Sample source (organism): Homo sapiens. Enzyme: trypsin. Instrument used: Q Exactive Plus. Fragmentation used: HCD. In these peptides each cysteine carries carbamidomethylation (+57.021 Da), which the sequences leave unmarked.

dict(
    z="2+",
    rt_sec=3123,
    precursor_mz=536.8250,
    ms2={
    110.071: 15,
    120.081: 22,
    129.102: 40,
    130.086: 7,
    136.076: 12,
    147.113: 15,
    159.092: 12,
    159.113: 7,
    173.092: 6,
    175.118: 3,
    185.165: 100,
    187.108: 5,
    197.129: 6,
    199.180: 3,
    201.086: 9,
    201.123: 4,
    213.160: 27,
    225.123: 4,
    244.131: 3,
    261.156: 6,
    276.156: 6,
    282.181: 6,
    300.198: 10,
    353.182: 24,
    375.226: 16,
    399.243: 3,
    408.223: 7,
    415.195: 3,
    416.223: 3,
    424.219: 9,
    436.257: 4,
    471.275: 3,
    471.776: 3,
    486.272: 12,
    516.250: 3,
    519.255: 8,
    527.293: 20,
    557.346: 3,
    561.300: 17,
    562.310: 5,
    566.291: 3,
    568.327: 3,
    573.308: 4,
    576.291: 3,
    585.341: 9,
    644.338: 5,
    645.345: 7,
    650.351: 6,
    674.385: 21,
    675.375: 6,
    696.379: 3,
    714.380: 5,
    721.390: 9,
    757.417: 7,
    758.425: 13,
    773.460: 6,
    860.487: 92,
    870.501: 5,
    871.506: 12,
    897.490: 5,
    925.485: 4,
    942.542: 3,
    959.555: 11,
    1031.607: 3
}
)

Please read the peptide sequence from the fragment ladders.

The neutral mass of the precursor (m/z 536.8250, 2+) is 1071.635 Da.

y series, reading in from the C-terminus, initial value water plus a proton (19.018):
y1 147.113: +128.095 = K
y2 276.156: +129.043 = E
y3 375.226: +99.070 = V
y4 561.300: +186.074 = W
y5 674.385: +113.085 = L/I
y6 773.460: +99.075 = V
y7 860.487: +87.027 = S
y8 959.555: +99.068 = V
The last y ion falls 113.09 short of MH+, which corresponds to L/I

b ladder (N-terminus first), start = proton (1.007):
b2 213.160: +212.153 = a gap, perhaps L/I + V
b3 300.198: +87.038 = S

Matched peptide: LVSVLWVEK. Calculated mass: 1071.633 Da. Caveat: nothing in these steps tells L from I.

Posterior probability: 0.99
Peaks accounted for: 147.11 is y(1), 276.16 is y(2), 375.23 is y(3), 561.30 is y(4), 674.39 is y(5), 773.46 is y(6), 860.49 is y(7), 959.56 is y(8), 213.16 is b(2), 300.20 is b(3), 129.10 is y(1)-H2O, 130.09 is y(1)-NH3, 942.54 is y(8)-NH3, 471.28 is y(8)-H2O^2, 471.78 is y(8)-NH3^2, 282.18 is b(3)-H2O, 185.17 is a(2), 159.11 is internal-VS-CO, 187.11 is internal-VS, 415.20 is internal-WVE, 486.27 is internal-SVLW, 159.09 is imm W